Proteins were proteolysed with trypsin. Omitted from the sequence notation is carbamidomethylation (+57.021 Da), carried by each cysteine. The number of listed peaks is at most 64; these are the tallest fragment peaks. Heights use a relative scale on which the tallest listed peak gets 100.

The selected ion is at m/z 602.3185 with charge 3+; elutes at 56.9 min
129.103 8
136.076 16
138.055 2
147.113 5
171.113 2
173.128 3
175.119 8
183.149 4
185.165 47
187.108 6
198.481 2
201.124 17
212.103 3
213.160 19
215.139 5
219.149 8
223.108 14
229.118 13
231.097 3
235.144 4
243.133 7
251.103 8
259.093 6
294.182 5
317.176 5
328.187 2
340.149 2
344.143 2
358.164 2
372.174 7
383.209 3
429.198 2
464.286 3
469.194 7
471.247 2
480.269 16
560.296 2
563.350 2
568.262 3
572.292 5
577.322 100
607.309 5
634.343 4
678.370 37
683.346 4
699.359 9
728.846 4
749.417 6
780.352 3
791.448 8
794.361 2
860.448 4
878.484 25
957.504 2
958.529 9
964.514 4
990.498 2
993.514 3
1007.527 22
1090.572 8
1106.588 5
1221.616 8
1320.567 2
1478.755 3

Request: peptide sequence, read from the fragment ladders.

Neutral precursor mass: 1803.934 Da, from m/z 602.3185 at charge 3+.

For the y series, read from the C-terminus and start from water plus a proton (19.018):
y1 175.119: +156.101 = R
y3 383.209: +208.090 = a mass that would fit A + H
y4 480.269: +97.060 = P
y5 577.322: +97.053 = P
y6 678.370: +101.048 = T
y7 791.448: +113.078 = L/I
y8 878.484: +87.036 = S
y9 1007.527: +129.043 = E
y10 1106.588: +99.061 = V
y11 1221.616: +115.028 = D
Interval from the last y ion to the full peptide (MH+): 583.32 = an unread stretch

b-ion ladder, read starting at the N-terminus, from a single proton (1.007):
b2 213.160: +212.153 = a mass that would fit L/I + V
b4 471.247: +258.087 = maybe E + E
b6 699.359: +228.112 = a mass that would fit D + L/I, or E + V, or M + P

Across the two ladders, b 471.247 to the complement of y 1221.616: 113.09 = L/I

Result: (212.153 Da)(258.087 Da)LDVESLTPP(208.090 Da)R, incomplete where a mass is shown. Any L could be I.

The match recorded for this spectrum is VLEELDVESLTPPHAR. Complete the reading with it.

- VL: calculated 212.152, observed 212.153
- EE: calculated 258.085, observed 258.087
- HA: calculated 208.096, observed 208.090
Its calculated mass is 1803.937 Da, and the precursor gives 1803.934.

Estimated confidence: very strong
Peak labels: 577.322 = y5, 185.165 = a2, 678.370 = y6, 878.484 = y8, 1007.527 = y9, 213.160 = b2, 201.124 = int. SL, 480.269 = y4, 229.118 = int. LD, 699.359 = b6, 175.119 = y1, 791.448 = y7, 1221.616 = y11, 243.133 = int. LE, 372.174 = int. LEE, 259.093 = int. EE, 215.139 = int. LT, 1106.588 = y10, 173.128 = int. SL-CO, 231.097 = int. EE-CO, 383.209 = y3, 340.149 = int. ELD-H2O, 990.498 = y9-NH3, 471.247 = b4, 358.164 = int. ELD, 560.296 = y5-NH3, 344.143 = int. DVE, 328.187 = int. LDV